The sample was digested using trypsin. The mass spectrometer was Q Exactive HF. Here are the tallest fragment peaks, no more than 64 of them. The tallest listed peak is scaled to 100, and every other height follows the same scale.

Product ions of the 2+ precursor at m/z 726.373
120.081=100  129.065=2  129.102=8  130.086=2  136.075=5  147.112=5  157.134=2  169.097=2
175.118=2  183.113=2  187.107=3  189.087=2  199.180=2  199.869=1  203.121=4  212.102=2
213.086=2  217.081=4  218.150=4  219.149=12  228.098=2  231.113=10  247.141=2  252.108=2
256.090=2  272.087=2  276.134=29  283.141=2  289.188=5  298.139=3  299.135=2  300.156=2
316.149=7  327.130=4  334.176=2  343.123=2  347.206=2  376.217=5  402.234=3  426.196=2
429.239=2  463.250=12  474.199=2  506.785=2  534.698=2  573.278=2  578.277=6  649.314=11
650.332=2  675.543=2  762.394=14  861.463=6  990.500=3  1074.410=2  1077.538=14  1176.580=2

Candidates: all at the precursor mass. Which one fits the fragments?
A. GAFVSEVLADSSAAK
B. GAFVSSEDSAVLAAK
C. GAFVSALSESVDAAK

Option A. The number of matched b and y ions is 13 for A, 7 for B and 7 for C.

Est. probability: 0.99
Ion assignments:
mz,ion
120.081,immonium F
129.065,b2
129.102,y1-H2O
130.086,y1-NH3
147.112,y1
169.097,int. VS-H2O
187.107,int. VS
189.087,int. SE-CO
217.081,int. SE
218.150,y2
219.149,int. FV-CO
247.141,int. FV
276.134,b3
289.188,y3
298.139,int. VSE-H2O
300.156,int. LAD
316.149,int. VSE
334.176,int. FVS
376.217,y4
463.250,y5
578.277,y6
649.314,y7
762.394,y8
861.463,y9
990.500,y10
1077.538,y11